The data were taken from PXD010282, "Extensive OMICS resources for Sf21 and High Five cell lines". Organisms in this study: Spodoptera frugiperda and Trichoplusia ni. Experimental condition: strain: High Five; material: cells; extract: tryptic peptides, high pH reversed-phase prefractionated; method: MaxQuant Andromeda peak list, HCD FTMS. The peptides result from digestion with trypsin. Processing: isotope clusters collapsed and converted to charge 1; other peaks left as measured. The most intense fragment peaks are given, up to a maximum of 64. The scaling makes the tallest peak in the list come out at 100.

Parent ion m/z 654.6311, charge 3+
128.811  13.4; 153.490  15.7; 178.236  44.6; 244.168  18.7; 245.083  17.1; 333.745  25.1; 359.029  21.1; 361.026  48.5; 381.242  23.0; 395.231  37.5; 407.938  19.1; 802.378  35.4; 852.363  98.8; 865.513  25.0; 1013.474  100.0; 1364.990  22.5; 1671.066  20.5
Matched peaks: 244.168: y2 +PK, 802.378: y7, 1013.474: y9 +PN, 852.363: b8
Hits: {"HTANENQGPPNPSNMEPK": 0.60}